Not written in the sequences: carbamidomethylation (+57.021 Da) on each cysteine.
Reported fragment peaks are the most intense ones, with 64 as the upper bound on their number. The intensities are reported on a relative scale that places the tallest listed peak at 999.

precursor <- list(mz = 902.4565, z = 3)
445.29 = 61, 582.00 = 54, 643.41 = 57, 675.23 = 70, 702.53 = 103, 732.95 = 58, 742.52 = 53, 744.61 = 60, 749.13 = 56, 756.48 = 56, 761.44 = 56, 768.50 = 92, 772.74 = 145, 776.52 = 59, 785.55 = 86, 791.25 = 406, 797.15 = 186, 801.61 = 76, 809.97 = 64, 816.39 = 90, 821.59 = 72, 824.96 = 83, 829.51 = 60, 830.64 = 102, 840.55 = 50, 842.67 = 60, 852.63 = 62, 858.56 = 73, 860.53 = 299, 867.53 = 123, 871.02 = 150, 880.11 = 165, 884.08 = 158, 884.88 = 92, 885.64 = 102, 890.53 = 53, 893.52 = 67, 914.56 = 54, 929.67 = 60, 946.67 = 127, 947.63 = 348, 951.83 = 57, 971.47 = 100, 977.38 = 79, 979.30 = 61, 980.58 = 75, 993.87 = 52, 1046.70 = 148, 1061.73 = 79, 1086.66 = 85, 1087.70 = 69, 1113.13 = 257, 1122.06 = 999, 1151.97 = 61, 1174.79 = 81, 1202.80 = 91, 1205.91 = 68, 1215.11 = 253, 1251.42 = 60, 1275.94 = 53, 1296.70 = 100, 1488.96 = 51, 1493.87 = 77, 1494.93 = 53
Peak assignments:
702.53  y6
860.53  y8
947.63  y9
1046.70  y10
1174.79  y12
980.58  y19++
1122.06  y21++
1215.11  y23++
1296.70  y24++
830.64  b15++
880.11  b16++
1202.80  b23++
929.67  y9-H2O
445.29  b4-H2O
871.02  b16-H2O++
785.55  b7-H2O or y7-H2O
Ranking:
1. LYSVPWGTYK(+8.01)QEAGAVSGTGNQTFK(+8.01) - firm, 99%
Modified residues: a heavy SILAC label on K10 and a heavy SILAC label on K25
Molecular formula: C110[13C]12H181N27[15N]4O38
Monoisotopic mass: 2704.3468 Da
Error: +0.3 ppm
Backbone bonds with an ion: 10 of 24

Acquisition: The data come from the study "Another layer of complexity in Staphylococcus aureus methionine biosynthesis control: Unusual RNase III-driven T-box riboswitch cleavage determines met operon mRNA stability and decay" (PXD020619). organism=Staphylococcus aureus subsp. aureus str. Newman. The peptides come from proteins digested with trypsin. The fragments were produced by CID. MS2 resolution: low (0.5 m/z tolerance).